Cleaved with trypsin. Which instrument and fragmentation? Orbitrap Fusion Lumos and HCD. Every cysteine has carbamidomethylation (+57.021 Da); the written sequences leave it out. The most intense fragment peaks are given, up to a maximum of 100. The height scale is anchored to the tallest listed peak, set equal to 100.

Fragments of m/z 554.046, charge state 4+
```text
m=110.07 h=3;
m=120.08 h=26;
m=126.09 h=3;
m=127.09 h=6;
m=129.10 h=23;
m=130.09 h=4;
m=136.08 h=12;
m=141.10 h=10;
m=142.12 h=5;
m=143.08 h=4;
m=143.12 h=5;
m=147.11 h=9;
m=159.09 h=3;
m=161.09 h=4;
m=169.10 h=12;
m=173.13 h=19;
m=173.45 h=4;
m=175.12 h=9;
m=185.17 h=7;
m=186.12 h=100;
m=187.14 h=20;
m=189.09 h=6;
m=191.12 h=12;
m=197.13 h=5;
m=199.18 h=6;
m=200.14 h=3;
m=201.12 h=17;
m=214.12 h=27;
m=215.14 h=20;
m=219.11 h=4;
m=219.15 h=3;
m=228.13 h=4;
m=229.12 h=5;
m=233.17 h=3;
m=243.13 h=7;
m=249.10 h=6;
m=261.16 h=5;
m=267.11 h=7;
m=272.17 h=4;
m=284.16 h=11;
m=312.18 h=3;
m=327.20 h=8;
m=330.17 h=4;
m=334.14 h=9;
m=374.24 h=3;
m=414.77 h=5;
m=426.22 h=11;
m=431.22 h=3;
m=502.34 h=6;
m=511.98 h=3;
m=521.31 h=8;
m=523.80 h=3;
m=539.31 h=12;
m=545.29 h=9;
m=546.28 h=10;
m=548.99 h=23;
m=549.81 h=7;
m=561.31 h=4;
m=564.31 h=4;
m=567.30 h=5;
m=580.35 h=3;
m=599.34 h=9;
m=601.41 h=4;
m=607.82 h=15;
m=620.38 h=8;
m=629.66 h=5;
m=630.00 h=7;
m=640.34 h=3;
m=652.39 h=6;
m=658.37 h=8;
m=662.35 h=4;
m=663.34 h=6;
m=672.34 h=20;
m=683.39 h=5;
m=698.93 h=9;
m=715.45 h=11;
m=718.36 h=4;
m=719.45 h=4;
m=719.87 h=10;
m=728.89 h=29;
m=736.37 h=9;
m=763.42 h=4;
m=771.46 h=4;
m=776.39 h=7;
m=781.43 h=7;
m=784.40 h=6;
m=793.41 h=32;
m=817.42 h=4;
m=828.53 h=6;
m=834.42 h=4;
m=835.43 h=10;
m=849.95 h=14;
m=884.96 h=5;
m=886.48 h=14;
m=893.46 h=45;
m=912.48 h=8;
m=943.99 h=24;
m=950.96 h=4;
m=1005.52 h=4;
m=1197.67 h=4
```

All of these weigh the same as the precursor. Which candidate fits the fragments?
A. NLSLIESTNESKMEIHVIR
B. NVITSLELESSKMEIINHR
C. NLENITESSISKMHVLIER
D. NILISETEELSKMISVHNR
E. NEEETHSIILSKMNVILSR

(B)
In terms of matched b and y ions, the counts are 4 for A, 18 for B, 2 for C, 3 for D and 1 for E.

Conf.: almost certain
Marked peaks: 110.07 -> imm H, 161.09 -> int(TS-28), 173.13 -> int(SL-28), 175.12 -> y(1), 186.12 -> a(2), 187.14 -> int(IT-28), 189.09 -> int(TS), 197.13 -> int(IT-18), 200.14 -> int(IN-28), 201.12 -> int(SL), 214.12 -> b(2), 215.14 -> int(IT), 228.13 -> int(IN), 243.13 -> int(LE), 312.18 -> y(2), 327.20 -> b(3), 330.17 -> int(SLE), 426.22 -> y(3), 431.22 -> int(TSLE), 539.31 -> y(4), 564.31 -> y(9)^2, 607.82 -> y(10)^2, 629.66 -> y(16)^3, 630.00 -> y(16)^3 M+1, 652.39 -> y(5), 663.34 -> y(11)-18^2, 672.34 -> y(11)^2, 728.89 -> y(12)^2, 781.43 -> y(6), 784.40 -> y(13)-18^2, 793.41 -> y(13)^2, 849.95 -> y(14)^2, 884.96 -> y(15)-17^2, 893.46 -> y(15)^2, 912.48 -> y(7), 943.99 -> y(16)^2